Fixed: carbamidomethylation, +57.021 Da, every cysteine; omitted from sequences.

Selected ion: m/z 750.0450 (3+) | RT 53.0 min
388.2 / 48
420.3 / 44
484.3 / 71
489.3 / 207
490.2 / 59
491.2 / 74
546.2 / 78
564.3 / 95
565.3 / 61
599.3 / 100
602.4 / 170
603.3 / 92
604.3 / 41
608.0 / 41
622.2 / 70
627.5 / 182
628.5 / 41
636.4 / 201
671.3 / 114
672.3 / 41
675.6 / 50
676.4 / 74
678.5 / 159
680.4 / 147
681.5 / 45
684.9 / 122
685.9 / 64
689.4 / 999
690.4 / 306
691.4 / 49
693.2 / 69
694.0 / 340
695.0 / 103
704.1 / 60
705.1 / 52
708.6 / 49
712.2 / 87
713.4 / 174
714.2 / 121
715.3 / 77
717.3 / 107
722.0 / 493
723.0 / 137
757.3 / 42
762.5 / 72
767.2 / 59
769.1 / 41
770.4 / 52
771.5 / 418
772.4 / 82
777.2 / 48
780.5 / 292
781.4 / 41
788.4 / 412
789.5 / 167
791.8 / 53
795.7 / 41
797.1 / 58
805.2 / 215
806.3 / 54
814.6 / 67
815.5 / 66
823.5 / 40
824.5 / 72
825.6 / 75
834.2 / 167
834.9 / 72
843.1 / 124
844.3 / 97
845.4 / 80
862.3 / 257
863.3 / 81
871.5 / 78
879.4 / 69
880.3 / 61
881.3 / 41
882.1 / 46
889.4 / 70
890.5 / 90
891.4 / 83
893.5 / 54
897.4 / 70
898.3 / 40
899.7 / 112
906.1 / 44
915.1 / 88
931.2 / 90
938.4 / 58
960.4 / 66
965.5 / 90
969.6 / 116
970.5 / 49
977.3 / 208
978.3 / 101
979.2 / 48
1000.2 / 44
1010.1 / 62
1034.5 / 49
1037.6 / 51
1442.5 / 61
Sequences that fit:
1. YEGTLGQIDGPNNTVSLTNVR (confidence 99%)
Calculated mass: 2247.1131 Da | Precursor error: +0.0 ppm | Explained intensity: 57% | Source protein: Kinesin (TCDM_02002, V5BN65) | Measured neutral mass: 2247.113 Da
Peaks accounted for:
y3 388.2
y4 489.3
y4 13C 490.2
b5-18 546.2
b5 564.3
y5 602.4
y11(2+) 608.0
y12-18(2+) 627.5
y12(2+) 636.4
b13-18(2+) or y6-18 671.3
b13(2+) 680.4
y13-18(2+) 684.9
y6 689.4
y6 13C 690.4
y13(2+) 694.0
b14-18(2+) 722.0
y7-18 770.4
b15-18(2+) 771.5
b15(2+) 780.5
y7 788.4
y7 13C 789.5
y16(2+) 843.1
b8 862.3
b8 13C 863.3
y8 889.4
y17-18(2+) 890.5
y17(2+) 899.7
b18(2+) 931.2
b9-17 960.4
y19-18(2+) 969.6
b9 977.3
b9 13C 978.3
b10 1034.5
b20(2+) 1037.6

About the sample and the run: Species of origin: Trypanosoma cruzi Dm28c. Recorded for this sample: strain: Dm28c; treatment: pull-down bait TcSub2. Cleavage enzyme: trypsin. Recorded on LTQ Orbitrap XL ETD. Expect fragment mass errors of up to 0.5 m/z.